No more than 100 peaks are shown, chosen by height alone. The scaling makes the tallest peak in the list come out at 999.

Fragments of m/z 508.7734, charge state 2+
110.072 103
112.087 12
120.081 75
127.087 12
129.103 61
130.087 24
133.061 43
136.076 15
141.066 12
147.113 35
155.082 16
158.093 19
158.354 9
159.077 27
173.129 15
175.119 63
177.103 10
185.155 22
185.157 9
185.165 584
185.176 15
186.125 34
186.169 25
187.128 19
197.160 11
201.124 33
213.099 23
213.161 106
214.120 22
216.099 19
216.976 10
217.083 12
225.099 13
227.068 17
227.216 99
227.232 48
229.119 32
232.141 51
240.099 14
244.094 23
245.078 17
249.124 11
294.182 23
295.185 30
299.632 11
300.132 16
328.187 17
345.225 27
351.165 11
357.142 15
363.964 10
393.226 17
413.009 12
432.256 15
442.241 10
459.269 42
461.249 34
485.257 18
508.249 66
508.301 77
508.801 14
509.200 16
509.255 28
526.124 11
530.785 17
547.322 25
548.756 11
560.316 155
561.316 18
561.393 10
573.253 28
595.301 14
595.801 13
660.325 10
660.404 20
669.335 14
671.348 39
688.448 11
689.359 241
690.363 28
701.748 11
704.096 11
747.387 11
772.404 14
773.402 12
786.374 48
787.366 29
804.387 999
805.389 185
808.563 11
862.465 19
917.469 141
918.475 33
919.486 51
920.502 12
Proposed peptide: VIDETNIGR
Confidence: 0.99
Modifications: none
Elemental formula: C42H73N13O16
Theoretical neutral mass: 1015.5298 Da
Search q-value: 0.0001
Protein: Keratin, type I cytoskeletal 18b (krt18b, Q6PHE4)
Protein positions: 196-204
Protein's organism: Danio rerio
Observed mass: 1015.532 Da
Peak identities: 804.39 = y7; 185.17 = a2; 689.36 = y6; 805.39 = y7 isotope; 560.32 = y5; 917.47 = y8; 213.16 = b2; 175.12 = y1; 232.14 = y2; 786.37 = y7-18; 459.27 = y4; 671.35 = y6-18; 201.12 = int(ID-28); 918.48 = y8 isotope; 229.12 = int(ID); 787.37 = y7-17; 690.36 = y6 isotope; 345.23 = y3; 186.17 = a2 isotope; 216.10 = int(TN); 158.09 = y1-17; 561.32 = y5 isotope; 245.08 = int(DE); 227.07 = int(DE-18); 328.19 = b3; 217.08 = int(DE-28); 112.09 = R-17 immonium; 442.24 = y4-17

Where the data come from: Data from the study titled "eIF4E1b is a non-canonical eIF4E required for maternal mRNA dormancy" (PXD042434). The sample under study is from Danio rerio. The digesting enzyme was trypsin. Fragmentation technique: HCD.